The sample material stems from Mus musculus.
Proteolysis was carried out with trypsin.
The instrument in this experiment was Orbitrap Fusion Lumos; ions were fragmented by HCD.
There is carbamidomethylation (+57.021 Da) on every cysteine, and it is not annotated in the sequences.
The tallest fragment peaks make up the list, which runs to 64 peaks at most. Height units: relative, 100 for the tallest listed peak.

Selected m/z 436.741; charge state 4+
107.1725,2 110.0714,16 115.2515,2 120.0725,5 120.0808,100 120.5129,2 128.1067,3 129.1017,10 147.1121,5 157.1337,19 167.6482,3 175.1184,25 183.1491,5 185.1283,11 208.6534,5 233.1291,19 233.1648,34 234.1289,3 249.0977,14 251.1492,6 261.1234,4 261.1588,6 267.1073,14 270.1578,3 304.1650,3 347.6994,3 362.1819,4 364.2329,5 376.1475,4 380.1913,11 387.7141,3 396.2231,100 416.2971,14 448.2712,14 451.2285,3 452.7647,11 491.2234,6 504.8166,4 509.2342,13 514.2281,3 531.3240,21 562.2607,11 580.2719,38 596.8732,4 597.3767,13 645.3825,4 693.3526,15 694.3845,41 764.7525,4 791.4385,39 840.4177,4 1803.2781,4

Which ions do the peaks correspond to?
175.1184 y1, 416.2971 y3, 208.6534 y3^2, 531.3240 y4, 694.3845 y5, 347.6994 y5^2, 791.4385 y6, 396.2231 y6^2, 452.7647 y7^2, 267.1073 b2, 380.1913 b3, 509.2342 b4, 580.2719 b5, 693.3526 b6, 840.4177 b7, 387.7141 y6-17^2, 249.0977 b2-18, 362.1819 b3-18, 491.2234 b4-18, 562.2607 b5-18, 157.1337 int AL-28, 185.1283 int AL, 233.1291 int PY-28, 233.1648 int LF-28, 251.1492 int HL, 261.1234 int PY, 261.1588 int LF, 376.1475 int PYD, 451.2285 int HLEA, 110.0714 Imm-H, 120.0808 Imm-F

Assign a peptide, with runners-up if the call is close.
EHLEALFLPYDLKR
Est. probability: 99%
Other possibilities: none close

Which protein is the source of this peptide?
RNA cytidine acetyltransferase (Nat10, Q8K224), residues 811 to 824.

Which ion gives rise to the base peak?
Ion: Imm-F. m/z: 120.0808. Corresponds to the immonium ion of phenylalanine.